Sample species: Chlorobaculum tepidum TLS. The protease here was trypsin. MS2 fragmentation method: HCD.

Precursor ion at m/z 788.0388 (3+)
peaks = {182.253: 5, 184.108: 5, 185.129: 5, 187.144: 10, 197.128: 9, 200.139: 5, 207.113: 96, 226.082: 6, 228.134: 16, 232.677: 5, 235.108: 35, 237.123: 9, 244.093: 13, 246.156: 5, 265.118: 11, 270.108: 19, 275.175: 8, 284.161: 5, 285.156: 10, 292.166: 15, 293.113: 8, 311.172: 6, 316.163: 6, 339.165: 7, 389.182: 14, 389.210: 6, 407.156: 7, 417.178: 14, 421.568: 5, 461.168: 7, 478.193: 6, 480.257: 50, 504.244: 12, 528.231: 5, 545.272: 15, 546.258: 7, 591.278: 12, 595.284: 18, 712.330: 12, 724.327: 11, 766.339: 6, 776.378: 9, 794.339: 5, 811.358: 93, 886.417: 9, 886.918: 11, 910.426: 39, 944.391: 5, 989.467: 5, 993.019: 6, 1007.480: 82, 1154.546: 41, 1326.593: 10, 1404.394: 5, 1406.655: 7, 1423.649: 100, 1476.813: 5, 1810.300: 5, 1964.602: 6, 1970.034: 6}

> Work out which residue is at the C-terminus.
That is arginine (R).

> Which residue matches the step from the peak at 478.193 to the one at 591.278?
Spacing 113.085 -> leucine or isoleucine (L/I), residue mass 113.084.

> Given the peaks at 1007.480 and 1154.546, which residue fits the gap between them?
Peak-to-peak difference 147.066; matches phenylalanine (F), residue mass 147.068.

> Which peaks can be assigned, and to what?
246.156: y2 +AR
480.257: y4 +FS
595.284: y5 +D
724.327: y6 +E
910.426: y8 +VS
1007.480: y9 +P
504.244: y9²⁺
1154.546: y10 +F
1326.593: y12 +GD
1423.649: y13 +P
712.330: y13²⁺
886.417: y16²⁺ +GYK
235.108: b2 +AY
478.193: b4 +EN
591.278: b5 +L
811.358: b7 +GY
776.378: b14²⁺
316.163: y3-NH3
989.467: y9-H2O
461.168: b4-NH3
794.339: b7-NH3
207.113: a2
197.128: int(PV)
200.139: int(NL-CO)
226.082: int(EN-H2O)
228.134: int(NL)
244.093: int(EN)
265.118: int(YE-CO)
270.108: int(PGD)
284.161: int(PVS)
285.156: int(NLG)
292.166: int(YK)
293.113: int(YE)
407.156: int(YEN)
417.178: int(PGDF)
528.231: int(PVSED)
886.918: y16²⁺ isotope

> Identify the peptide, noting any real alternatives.
AYENLGYKPGDFPVSEDFSAR
Estimated confidence: 0.99
Could also be: none

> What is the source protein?
DegT/DnrJ/EryC1/StrS family protein (CT1477, Q8KCE5), residues 326 to 346.

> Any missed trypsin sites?
It has none.